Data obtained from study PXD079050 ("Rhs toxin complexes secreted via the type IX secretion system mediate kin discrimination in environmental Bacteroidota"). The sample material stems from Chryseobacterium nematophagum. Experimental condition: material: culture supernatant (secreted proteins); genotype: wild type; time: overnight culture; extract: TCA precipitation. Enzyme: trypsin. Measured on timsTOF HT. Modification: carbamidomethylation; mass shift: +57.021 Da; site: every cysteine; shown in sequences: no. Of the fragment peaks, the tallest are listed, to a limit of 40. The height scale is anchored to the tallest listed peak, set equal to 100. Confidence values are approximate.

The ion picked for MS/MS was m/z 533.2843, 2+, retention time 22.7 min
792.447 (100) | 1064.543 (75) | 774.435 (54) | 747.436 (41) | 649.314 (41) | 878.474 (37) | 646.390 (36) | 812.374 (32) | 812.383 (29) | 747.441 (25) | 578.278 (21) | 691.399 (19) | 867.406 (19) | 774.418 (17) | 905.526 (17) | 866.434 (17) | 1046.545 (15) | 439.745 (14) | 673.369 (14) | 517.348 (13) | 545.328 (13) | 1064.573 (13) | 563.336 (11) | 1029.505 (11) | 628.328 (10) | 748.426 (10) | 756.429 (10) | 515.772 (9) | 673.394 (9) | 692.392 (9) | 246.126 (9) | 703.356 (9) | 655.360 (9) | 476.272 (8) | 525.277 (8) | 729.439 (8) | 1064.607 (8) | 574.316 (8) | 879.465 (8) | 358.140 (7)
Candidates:
1. CLTQTTTIK (0.99)
Formula: C44H80N12O16S | Theoretical neutral mass: 1064.5536 Da | Precursor error: +0.4 ppm | Matched intensity: 28% | Bond coverage: 4 of 8 | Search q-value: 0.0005
Identified fragments: 563.336: y5 | 691.399: y6 | 792.447: y7 | 905.526: y8 | 545.328: y5-H2O | 673.394: y6-H2O | 774.435: y7-H2O | 246.126: a2
Apparently also in the isolation window: DAMTETLKR, 2+, precursor 532.77. Ions: 517.348: y4 | 646.390: y5 | 747.436: y6 | 878.474: y7